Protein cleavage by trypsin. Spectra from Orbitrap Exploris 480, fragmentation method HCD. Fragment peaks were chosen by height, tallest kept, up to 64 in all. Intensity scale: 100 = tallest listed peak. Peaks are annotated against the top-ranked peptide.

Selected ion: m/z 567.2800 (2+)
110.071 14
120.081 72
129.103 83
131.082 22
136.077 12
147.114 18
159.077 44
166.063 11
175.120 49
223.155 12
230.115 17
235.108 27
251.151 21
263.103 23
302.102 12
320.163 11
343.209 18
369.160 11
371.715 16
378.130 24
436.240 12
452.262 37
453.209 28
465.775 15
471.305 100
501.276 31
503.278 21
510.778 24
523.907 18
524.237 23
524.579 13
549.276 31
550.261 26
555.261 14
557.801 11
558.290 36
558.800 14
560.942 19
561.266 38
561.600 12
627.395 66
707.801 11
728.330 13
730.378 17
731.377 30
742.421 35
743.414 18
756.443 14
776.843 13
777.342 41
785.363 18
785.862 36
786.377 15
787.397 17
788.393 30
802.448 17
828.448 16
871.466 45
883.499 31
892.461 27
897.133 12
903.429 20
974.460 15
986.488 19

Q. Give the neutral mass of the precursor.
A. Applying (m/z − 1.00728) × 2 yields 1132.545 Da.

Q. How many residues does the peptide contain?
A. Residues: 10.

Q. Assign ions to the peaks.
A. 147.114 is y1; 471.305 is y4; 627.395 is y6; 756.443 is y7; 871.466 is y8; 436.240 is y8 2+; 986.488 is y9; 263.103 is b2; 378.130 is b3; 129.103 is y1-H2O; 235.108 is a2; 120.081 is imm. F

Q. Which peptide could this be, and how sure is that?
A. FDDEGVPARK
Chance of being right: 0.90

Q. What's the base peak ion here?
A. m/z 471.305 corresponds to y4, i.e. the last 4 residues (PARK), charge 1+.